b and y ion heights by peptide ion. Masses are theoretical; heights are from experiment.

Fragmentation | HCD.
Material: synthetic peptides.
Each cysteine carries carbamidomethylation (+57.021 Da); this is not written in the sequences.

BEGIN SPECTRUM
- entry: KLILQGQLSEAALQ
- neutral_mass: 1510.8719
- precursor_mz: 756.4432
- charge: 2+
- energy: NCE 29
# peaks
[147.076, 999] [y1]
[242.186, 50] [b2]
[260.160, 649] [y2]
[331.198, 60] [y3]
[355.270, 90] [b3]
[391.250, 10] [b7++]
[402.235, 20] [y4]
[447.792, 40] [b8++]
[468.354, 90] [b4]
[491.308, 40] [b9++]
[531.277, 10] [y5]
[555.830, 190] [b10++]
[591.348, 300] [b11++]
[596.413, 90] [b5]
[626.867, 110] [b12++]
[683.409, 20] [b13++]
[781.493, 70] [b7]
[894.577, 110] [b8]
[916.473, 10] [y9]
[981.609, 50] [b9]
[1110.652, 80] [b10]
[1181.689, 120] [b11]
[1252.726, 410] [b12]
[1365.810, 120] [b13]
END SPECTRUM

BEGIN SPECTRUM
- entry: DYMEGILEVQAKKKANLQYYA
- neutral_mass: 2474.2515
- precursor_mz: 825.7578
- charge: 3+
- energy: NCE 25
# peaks
[253.118, 169] [y2]
[279.098, 815] [b2]
[410.138, 261] [b3]
[416.182, 31] [y3]
[539.181, 123] [b4]
[544.240, 31] [y4]
[596.202, 92] [b5]
[649.367, 46] [y11++]
[709.286, 46] [b6]
[762.930, 77] [y13++]
[771.367, 31] [y6]
[817.435, 77] [b14++]
[827.452, 154] [y14++]
[883.994, 522] [y15++]
[940.536, 169] [y16++]
[966.517, 46] [b17++]
[969.046, 968] [y17++]
[1030.546, 92] [b18++]
[1033.568, 999] [y18++]
[1099.088, 830] [y19++]
[1112.078, 215] [b19++]
END SPECTRUM

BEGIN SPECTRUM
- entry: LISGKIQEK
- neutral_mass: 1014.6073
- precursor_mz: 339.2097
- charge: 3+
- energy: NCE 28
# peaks
[147.113, 190] [y1]
[227.175, 70] [b2]
[259.153, 20] [y4++]
[276.155, 140] [y2]
[323.200, 140] [y5++]
[351.711, 310] [y6++]
[395.227, 999] [y7++]
[404.214, 150] [y3]
[451.769, 100] [y8++]
[517.298, 490] [y4]
[645.393, 100] [y5]
[702.414, 190] [y6]
[789.446, 270] [y7]
END SPECTRUM

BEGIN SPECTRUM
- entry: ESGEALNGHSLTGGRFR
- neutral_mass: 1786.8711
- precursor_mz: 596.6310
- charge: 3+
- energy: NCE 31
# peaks
[175.119, 60] [y1]
[217.082, 60] [b2]
[274.103, 50] [b3]
[347.193, 20] [y6++]
[403.146, 20] [b4]
[447.251, 80] [y8++]
[515.781, 90] [y9++]
[544.291, 350] [y10++]
[601.313, 999] [y11++]
[657.855, 779] [y12++]
[693.379, 839] [y6]
[757.895, 140] [y14++]
[786.406, 609] [y15++]
[829.922, 170] [y16++]
[893.495, 20] [y8]
END SPECTRUM

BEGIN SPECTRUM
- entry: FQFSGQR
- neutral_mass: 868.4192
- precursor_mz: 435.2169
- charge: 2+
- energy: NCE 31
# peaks
[175.119, 130] [y1]
[276.134, 240] [b2]
[303.178, 20] [y2]
[360.199, 70] [y3]
[423.203, 20] [b3]
[447.231, 260] [y4]
[594.299, 999] [y5]
[722.358, 100] [y6]
END SPECTRUM